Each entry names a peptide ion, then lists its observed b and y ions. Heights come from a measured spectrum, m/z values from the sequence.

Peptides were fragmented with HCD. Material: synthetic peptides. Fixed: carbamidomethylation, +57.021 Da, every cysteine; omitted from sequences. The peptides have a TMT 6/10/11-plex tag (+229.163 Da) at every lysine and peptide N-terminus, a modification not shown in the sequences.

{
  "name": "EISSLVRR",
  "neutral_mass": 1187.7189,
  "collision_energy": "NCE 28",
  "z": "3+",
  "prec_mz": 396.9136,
  "peak_list": {"166.11": [3, "y2++"], "175.12": [100, "y1"], "215.65": [13, "y3++"], "272.19": [13, "y4++"], "315.71": [12, "y5++"], "331.22": [14, "y2"], "359.21": [34, "b1"], "415.76": [28, "y7++"], "430.29": [11, "y3"], "472.30": [17, "b2"], "507.81": [32, "b7++"], "543.37": [1, "y4"], "559.33": [10, "b3"], "630.40": [2, "y5"], "646.36": [20, "b4"], "717.44": [2, "y6"], "759.45": [7, "b5"], "858.51": [2, "b6"]}
}

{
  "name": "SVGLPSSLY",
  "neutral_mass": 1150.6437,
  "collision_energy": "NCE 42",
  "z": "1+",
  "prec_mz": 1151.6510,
  "peak_list": {"182.08": [1, "y1"], "295.17": [2, "y2"], "317.20": [58, "b1"], "416.27": [38, "b2"], "473.29": [100, "b3"], "586.38": [18, "b4"], "770.46": [2, "b6"]}
}

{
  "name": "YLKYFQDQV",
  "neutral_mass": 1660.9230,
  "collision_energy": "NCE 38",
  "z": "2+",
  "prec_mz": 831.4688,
  "peak_list": {"246.14": [1, "y2"], "393.23": [21, "b1"], "506.32": [11, "b2"], "513.82": [17, "b4++"], "587.36": [17, "b5++"], "651.39": [17, "b6++"], "708.90": [100, "b7++"], "772.93": [11, "b8++"], "863.58": [7, "b3"], "1026.64": [3, "b4"], "1156.62": [4, "y7"], "1173.71": [3, "b5"], "1269.70": [4, "y8"]}
}

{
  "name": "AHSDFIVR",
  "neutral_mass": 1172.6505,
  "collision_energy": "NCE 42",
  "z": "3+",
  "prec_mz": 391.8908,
  "peak_list": {"175.12": [61, "y1"], "219.64": [29, "b2++"], "263.15": [7, "b3++"], "274.19": [28, "y2"], "301.21": [100, "b1"], "320.67": [12, "b4++"], "387.27": [22, "y3"], "438.27": [19, "b2"], "534.34": [19, "y4"], "640.33": [7, "b4"], "649.37": [4, "y5"], "736.40": [3, "y6"]}
}

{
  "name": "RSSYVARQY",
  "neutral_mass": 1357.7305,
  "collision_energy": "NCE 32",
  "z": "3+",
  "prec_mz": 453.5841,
  "peak_list": {"182.08": [26, "y1"], "193.64": [17, "b1++"], "237.16": [15, "b2++"], "280.67": [17, "b3++"], "362.20": [22, "b4++"], "411.74": [38, "b5++"], "447.26": [46, "b6++"], "466.24": [23, "y3"], "525.31": [53, "b7++"], "537.28": [100, "y4"], "636.35": [85, "y5"], "723.40": [8, "b4"], "799.41": [30, "y6"], "886.44": [18, "y7"], "893.50": [9, "b6"], "973.47": [11, "y8"]}
}

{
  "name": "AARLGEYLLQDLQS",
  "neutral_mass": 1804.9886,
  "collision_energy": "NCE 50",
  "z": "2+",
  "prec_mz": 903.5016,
  "peak_list": {"106.05": [37, "y1"], "234.11": [7, "y2"], "301.21": [100, "b1"], "372.24": [67, "b2"], "495.78": [56, "b7++"], "528.35": [33, "b3"], "552.32": [26, "b8++"], "608.87": [7, "b9++"], "672.90": [5, "b10++"], "698.45": [14, "b5"], "730.41": [5, "b11++"], "827.49": [98, "b6"], "990.56": [42, "b7"], "1103.64": [16, "b8"], "1216.73": [7, "b9"], "1459.81": [5, "b11"]}
}

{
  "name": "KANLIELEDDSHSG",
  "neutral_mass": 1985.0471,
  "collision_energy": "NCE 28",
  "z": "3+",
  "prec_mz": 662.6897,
  "peak_list": {"300.13": [29, "y3"], "386.76": [14, "b3++"], "387.16": [36, "y4"], "443.30": [29, "b4++"], "499.84": [36, "b5++"], "502.19": [7, "y5"], "564.36": [50, "b6++"], "620.91": [36, "b7++"], "685.43": [36, "b8++"], "742.94": [36, "b9++"], "800.45": [100, "b10++"], "843.97": [79, "b11++"]}
}

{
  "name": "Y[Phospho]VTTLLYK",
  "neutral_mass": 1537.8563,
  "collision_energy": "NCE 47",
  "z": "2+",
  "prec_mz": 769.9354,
  "peak_list": {"376.28": [49, "y1"], "473.20": [100, "b1"], "539.34": [36, "y2"], "572.27": [27, "b2"], "652.42": [16, "y3"], "673.32": [19, "b3"], "765.51": [6, "y4"], "774.36": [12, "b4"], "866.55": [3, "y5"], "887.45": [7, "b5"], "967.60": [2, "y6"], "1000.53": [3, "b6"]}
}

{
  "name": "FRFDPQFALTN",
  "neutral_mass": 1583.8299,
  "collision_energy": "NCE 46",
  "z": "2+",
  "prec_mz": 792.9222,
  "peak_list": {"133.06": [28, "y1"], "234.11": [17, "y2"], "377.24": [11, "b1"], "446.75": [7, "b5++"], "510.78": [48, "b6++"], "533.34": [15, "b2"], "584.31": [13, "b7++"], "619.83": [4, "b8++"], "680.41": [9, "b3"], "795.44": [100, "b4"], "892.49": [6, "b5"], "1020.55": [20, "b6"], "1167.61": [6, "b7"], "1238.65": [2, "b8"]}
}

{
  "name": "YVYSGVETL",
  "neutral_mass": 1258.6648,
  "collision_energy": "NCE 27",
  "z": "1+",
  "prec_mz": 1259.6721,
  "peak_list": {"233.15": [1, "y2"], "362.19": [1, "y3"], "393.23": [53, "b1"], "492.30": [99, "b2"], "605.31": [2, "y6"], "655.37": [85, "b3"], "742.40": [62, "b4"], "768.38": [6, "y7"], "799.42": [51, "b5"], "867.45": [4, "y8"], "898.49": [100, "b6"], "1027.53": [92, "b7"], "1128.58": [58, "b8"]}
}